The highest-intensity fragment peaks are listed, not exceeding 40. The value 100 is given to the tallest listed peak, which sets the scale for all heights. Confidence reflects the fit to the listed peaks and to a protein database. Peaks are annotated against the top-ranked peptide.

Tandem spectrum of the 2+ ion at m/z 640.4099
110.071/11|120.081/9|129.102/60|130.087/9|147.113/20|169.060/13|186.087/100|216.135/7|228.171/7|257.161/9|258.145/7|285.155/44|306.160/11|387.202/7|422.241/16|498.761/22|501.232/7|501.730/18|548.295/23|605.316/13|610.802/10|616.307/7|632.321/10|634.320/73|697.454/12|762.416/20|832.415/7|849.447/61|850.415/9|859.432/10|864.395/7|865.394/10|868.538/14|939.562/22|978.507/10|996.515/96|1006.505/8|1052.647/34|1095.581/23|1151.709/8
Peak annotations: 147.113 y1 +K; 697.454 y6; 939.562 y9 +AGN; 1052.647 y10 +I; 1151.709 y11 +V; 228.171 b2 +KV; 129.102 y1-H2O; 130.087 y1-NH3
Call: KVIAGNPQLLVK
Posterior probability: 0.90
Not ruled out: none found
Mods: none
Monoisotopic mass: 1278.8024 Da
Precursor error: +2.3 ppm
Intensity explained: 20%
Bond coverage: 5 of 11
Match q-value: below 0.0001
Protein: Glycoside hydrolase family 31 (Amuc_1008, B2UQU9)
Protein positions: 816-827
Precursor neutral mass: 1278.805 Da
Residues whose order the peaks leave open: A4-N6, P7-V11
Further peaks fit a co-eluting peptide: ANVFSKPDFQK [z=2] - 186.087 b2; 285.155 b3; 422.241 y3; 634.320 y5; 762.416 y6; 849.447 y7; 859.432 b8; 996.515 y8; 1006.505 b9; 1095.581 y9

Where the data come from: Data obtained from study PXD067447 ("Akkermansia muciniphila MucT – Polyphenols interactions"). The sample originates from Akkermansia muciniphila ATCC BAA-835. Experimental condition: strain: MucT (ATCC BAA-835); material: cells; medium: basal medium; treatment: vehicle control; time: 12 h. Protein cleavage by trypsin. MS instrument: Orbitrap Exploris 480 | fragmentation: HCD.